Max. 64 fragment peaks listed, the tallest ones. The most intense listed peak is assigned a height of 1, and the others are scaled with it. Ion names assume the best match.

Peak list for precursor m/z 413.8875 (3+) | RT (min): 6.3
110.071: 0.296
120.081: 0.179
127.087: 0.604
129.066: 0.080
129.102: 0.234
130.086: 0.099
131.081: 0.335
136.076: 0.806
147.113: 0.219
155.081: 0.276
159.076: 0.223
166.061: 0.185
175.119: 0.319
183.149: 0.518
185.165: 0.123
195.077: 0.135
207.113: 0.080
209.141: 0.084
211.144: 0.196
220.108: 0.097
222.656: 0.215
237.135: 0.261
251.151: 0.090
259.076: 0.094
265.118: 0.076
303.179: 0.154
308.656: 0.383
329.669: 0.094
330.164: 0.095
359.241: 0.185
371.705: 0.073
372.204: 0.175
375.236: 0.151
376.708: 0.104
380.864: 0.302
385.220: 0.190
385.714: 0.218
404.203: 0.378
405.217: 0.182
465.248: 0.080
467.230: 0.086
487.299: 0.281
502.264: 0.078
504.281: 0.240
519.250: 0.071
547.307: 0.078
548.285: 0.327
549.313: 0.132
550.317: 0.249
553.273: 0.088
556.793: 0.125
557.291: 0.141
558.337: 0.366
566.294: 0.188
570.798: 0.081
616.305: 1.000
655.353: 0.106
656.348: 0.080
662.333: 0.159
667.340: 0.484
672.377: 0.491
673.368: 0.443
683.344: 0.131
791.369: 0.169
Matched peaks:
  147.11 y(1) +K
  548.29 y(4) +HYT
  791.37 y(6) +DQ
  502.26 y(8)++ +LV
  570.80 y(9)++ +H
  380.86 y(9)+++
  237.14 b(2) +VH
  129.10 y(1)-H2O
  130.09 y(1)-NH3
  329.67 y(5)-H2O++
  330.16 y(5)-NH3++
  209.14 a(2)
  110.07 imm. H
  136.08 imm. Y
Call: VHLVDQHYTK
Confidence in the match: 99%
Modifications: none; Formula: C56H86N16O16; Monoisotopic mass: 1238.6408 Da; Mass error: -0.1 ppm; Matched intensity: 22%; Bonds covered: 5 of 9; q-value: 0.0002; Order taken from the database: L3-V4, D5-Q6, H7-T9
Probably mixed in: GPNAQLAR, 2+, precursor 413.73. Ions: b(2) 155.08, y(1) 175.12, y(3) 359.24, y(4) 487.30, y(5) 558.34, y(6) 672.38

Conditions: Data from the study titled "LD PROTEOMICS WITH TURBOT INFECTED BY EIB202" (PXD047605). Sample: Scophthalmus maximus. Recorded for this sample: material: liver lipid droplets; time: 48 hours post-injection; treatment: PBS injection (control). The proteins had been digested by trypsin. Run on Q Exactive HF, fragmented with HCD.